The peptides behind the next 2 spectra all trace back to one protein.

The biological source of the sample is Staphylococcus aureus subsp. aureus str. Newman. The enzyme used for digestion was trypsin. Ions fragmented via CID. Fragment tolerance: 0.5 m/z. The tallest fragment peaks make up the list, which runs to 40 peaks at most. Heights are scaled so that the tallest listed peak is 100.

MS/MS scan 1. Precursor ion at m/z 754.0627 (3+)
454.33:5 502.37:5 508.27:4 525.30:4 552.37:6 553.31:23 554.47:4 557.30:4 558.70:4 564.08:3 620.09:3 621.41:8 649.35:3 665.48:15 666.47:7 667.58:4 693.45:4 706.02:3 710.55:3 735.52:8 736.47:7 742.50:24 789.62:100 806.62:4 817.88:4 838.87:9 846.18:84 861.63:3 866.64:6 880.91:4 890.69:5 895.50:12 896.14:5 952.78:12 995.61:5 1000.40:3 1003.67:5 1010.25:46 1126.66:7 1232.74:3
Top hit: QIDNVIPQLIMEMTTETKR
Assignment confidence: near certain
Marked peaks:
735.52  y6
866.64  y7
995.61  y8
1126.66  y9
564.08  y9++
789.62  y13++
846.18  y14++
895.50  y15++
952.78  y16++
1010.25  y17++
454.33  b4-NH3
552.37  b5-H2O
553.31  b5-NH3
665.48  b6-H2O
1003.67  b9-H2O
554.47  b5-NH3 iso1

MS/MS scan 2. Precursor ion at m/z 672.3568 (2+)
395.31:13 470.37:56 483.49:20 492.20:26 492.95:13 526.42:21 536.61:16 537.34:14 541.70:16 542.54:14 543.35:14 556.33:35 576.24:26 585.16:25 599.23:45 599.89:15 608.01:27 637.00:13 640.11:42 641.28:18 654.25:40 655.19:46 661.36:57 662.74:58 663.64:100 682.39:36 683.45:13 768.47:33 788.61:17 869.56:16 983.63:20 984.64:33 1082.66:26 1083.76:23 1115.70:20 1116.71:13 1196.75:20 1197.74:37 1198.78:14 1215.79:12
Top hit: HRFDLVTNVDK
Assignment confidence: near certain
Marked peaks:
576.24  y5
788.61  y7
556.33  b4
768.47  b6
869.56  b7
983.63  b8
1082.66  b9
1197.74  b10
663.64  precursor-H2O++
1198.78  b10 iso1

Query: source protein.
Inositol monophosphatase family protein (NWMN_2212, A0A0H3KA34).

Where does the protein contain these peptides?
QIDNVIPQLIMEMTTETKR (19-37), HRFDLVTNVDK (38-48).

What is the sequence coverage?
Out of 265 residues, 30; that is 11%.